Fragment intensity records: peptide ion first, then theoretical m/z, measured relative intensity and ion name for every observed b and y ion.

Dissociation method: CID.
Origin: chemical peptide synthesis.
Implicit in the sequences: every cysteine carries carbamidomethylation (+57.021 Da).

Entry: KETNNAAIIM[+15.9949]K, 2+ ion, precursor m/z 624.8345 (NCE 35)
258.145 [16.0] = b2
294.148 [40.0] = y2
329.661 [3.0] = b6^2
359.193 [3.0] = b3
365.180 [1.0] = b7^2
388.720 [5.0] = y7^2
407.232 [100.0] = y3
421.722 [4.0] = b8^2
445.742 [5.0] = y8^2
473.235 [24.0] = b4
478.264 [7.0] = b9^2
496.266 [2.0] = y9^2
520.316 [44.0] = y4
551.782 [10.0] = b10^2
560.787 [5.0] = y10^2
587.278 [23.0] = b5
591.353 [46.0] = y5
658.315 [24.0] = b6
662.391 [30.0] = y6
729.353 [30.0] = b7
776.433 [30.0] = y7
842.437 [91.0] = b8
890.476 [2.0] = y8
955.521 [53.0] = b9
991.524 [1.0] = y9
1102.556 [20.0] = b10
1120.567 [5.0] = y10

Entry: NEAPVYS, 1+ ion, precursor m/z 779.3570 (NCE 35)
244.093 [2.0] = b2
269.113 [7.0] = y2
315.130 [7.0] = b3
412.183 [2.0] = b4
465.234 [100.0] = y4
511.251 [18.0] = b5
536.271 [20.0] = y5
674.314 [71.0] = b6

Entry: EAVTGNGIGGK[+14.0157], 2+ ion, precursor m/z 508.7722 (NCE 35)
161.128 [2.0] = y1
201.087 [16.0] = b2
218.150 [5.0] = y2
275.171 [36.0] = y3
300.155 [15.0] = b3
359.198 [35.0] = y8^2
388.255 [9.0] = y4
401.203 [9.0] = b4
408.732 [35.0] = y9^2
444.251 [12.0] = y10^2
445.277 [33.0] = y5
458.225 [7.0] = b5
559.320 [20.0] = y6
572.267 [4.0] = b6
616.341 [74.0] = y7
629.289 [2.0] = b7
717.389 [100.0] = y8
742.373 [4.0] = b8
799.394 [2.0] = b9
816.457 [16.0] = y9
887.495 [2.0] = y10

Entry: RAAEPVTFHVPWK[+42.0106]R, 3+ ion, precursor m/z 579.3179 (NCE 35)
314.682 [2.0] = y4^2
428.225 [9.0] = b4
432.746 [6.0] = y6^2
505.264 [85.0] = b9^2
506.280 [7.0] = y7^2
525.278 [1.0] = b5
531.304 [2.0] = y3
554.799 [67.0] = b10^2
556.804 [4.0] = y8^2
603.325 [1.0] = b11^2
624.346 [4.0] = b6
628.357 [100.0] = y4
654.864 [6.0] = y10^2
719.385 [2.0] = y11^2
725.394 [8.0] = b7
727.425 [21.0] = y5
754.904 [1.0] = y12^2
781.417 [2.0] = b13^2
790.423 [1.0] = y13^2
864.484 [5.0] = y6
872.462 [24.0] = b8
1009.521 [2.0] = b9
1011.552 [1.0] = y7
1108.590 [1.0] = b10

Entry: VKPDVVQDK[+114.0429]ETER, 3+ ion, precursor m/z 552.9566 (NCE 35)
228.171 [4.0] = b2
388.698 [2.0] = y5^2
405.209 [2.0] = y3
446.212 [1.0] = y6^2
534.252 [3.0] = y4
539.319 [1.0] = b5
609.310 [2.0] = y9^2
715.350 [100.0] = y11^2
776.390 [1.0] = y5
891.417 [1.0] = y6
1019.475 [1.0] = y7

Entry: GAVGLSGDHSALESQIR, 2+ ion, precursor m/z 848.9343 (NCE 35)
285.156 [3.0] = b4
288.203 [2.0] = y2
397.693 [1.0] = b9^2
398.240 [6.0] = b5
416.262 [4.0] = y3
452.248 [2.0] = y8^2
485.272 [5.0] = b6
503.294 [54.0] = y4
520.778 [8.0] = y9^2
542.293 [2.0] = b7
578.291 [2.0] = y10^2
597.791 [5.0] = b13^2
606.802 [4.0] = y11^2
632.336 [36.0] = y5
641.307 [11.0] = b14^2
650.318 [44.0] = y12^2
657.320 [9.0] = b8
705.336 [2.0] = b15^2
706.860 [23.0] = y13^2
735.371 [100.0] = y14^2
745.420 [35.0] = y6
761.878 [3.0] = b16^2
784.905 [72.0] = y15^2
794.379 [34.0] = b9
816.457 [43.0] = y7
820.424 [12.0] = y16^2
881.411 [19.0] = b10
903.489 [74.0] = y8
952.448 [17.0] = b11
1040.548 [83.0] = y9
1065.532 [26.0] = b12
1155.575 [24.0] = y10
1194.575 [52.0] = b13
1212.597 [63.0] = y11
1281.607 [15.0] = b14
1299.629 [75.0] = y12
1409.666 [4.0] = b15
1412.713 [6.0] = y13
1469.734 [13.0] = y14
1522.750 [13.0] = b16

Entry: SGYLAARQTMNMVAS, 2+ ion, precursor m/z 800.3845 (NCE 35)
407.196 [1.0] = y4
424.225 [1.0] = b8^2
492.245 [2.0] = b5
521.239 [3.0] = y5
563.282 [2.0] = b6
597.290 [23.0] = b11^2
646.826 [5.0] = y12^2
652.279 [3.0] = y6
662.810 [49.0] = b12^2
712.345 [100.0] = b13^2
719.383 [5.0] = b7
747.863 [60.0] = b14^2
753.327 [2.0] = y7
847.442 [3.0] = b8
881.386 [1.0] = y8
948.490 [5.0] = b9
1037.487 [3.0] = y9
1079.530 [10.0] = b10
1108.524 [2.0] = y10
1193.573 [4.0] = b11
1324.614 [6.0] = b12
1423.682 [2.0] = b13

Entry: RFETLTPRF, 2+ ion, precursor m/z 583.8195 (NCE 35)
166.086 [2.0] = y1
304.177 [1.0] = b2
322.187 [3.0] = y2
324.179 [2.0] = b5^2
419.240 [22.0] = y3
423.229 [2.0] = b7^2
501.280 [100.0] = b8^2
520.288 [20.0] = y4
534.267 [49.0] = b4
633.372 [51.0] = y5
647.351 [13.0] = b5
748.399 [42.0] = b6
845.452 [2.0] = b7
863.462 [4.0] = y7
1001.553 [3.0] = b8

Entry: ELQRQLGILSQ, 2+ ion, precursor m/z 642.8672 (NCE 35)
234.108 [22.0] = y2
347.193 [42.0] = y3
371.193 [4.0] = b3
460.277 [6.0] = y4
469.775 [5.0] = b8^2
517.298 [20.0] = y5
521.804 [3.0] = y9^2
526.317 [10.0] = b9^2
527.294 [4.0] = b4
569.833 [16.0] = b10^2
578.346 [2.0] = y10^2
630.382 [10.0] = y6
655.352 [6.0] = b5
758.441 [3.0] = y7
768.436 [30.0] = b6
825.458 [8.0] = b7
914.542 [5.0] = y8
938.542 [100.0] = b8
1042.600 [1.0] = y9
1051.626 [52.0] = b9
1138.658 [20.0] = b10

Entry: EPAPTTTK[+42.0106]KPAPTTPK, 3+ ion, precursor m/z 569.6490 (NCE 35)
272.160 [5.9] = y5^2
356.205 [47.1] = y7^2
420.253 [26.5] = y8^2
434.724 [5.9] = b8^2
505.306 [17.6] = y9^2
543.314 [52.9] = y5
547.298 [2.9] = b10^2
555.830 [44.1] = y10^2
606.353 [67.6] = y11^2
614.351 [2.9] = y6
656.877 [23.5] = y12^2
705.404 [58.8] = y13^2
711.404 [100.0] = y7
740.922 [41.2] = y14^2